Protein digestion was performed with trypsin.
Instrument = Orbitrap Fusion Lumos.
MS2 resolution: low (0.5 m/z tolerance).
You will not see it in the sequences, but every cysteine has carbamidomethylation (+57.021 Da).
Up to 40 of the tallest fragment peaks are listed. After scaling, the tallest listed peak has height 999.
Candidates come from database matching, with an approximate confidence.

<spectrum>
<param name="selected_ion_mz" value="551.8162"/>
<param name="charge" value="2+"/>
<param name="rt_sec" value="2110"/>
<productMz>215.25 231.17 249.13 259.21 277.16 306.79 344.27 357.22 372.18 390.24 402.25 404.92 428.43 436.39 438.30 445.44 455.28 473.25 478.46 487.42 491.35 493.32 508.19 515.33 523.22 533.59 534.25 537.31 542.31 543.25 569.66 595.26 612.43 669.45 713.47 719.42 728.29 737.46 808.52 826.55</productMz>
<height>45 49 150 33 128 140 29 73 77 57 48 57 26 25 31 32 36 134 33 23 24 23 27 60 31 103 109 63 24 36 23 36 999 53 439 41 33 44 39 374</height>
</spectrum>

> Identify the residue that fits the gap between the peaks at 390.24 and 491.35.
Difference 101.11, in line with threonine (T) (residue mass 101.05).

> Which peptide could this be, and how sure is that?
EFLTPINIR, 99%

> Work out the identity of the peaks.
249.13,a2
259.21,b2-H2O
277.16,b2
306.79,y5^2+
357.22,y6^2+
372.18,b3-H2O
390.24,b3
402.25,y3
473.25,b4-H2O
487.42,y8^2+
491.35,b4
515.33,y4
612.43,y5
713.47,y6
808.52,y7-H2O
826.55,y7

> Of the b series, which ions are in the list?
b2, b3 and b4.

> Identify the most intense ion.
m/z 612.43 corresponds to y5, i.e. the last 5 residues (PINIR), charge 1+.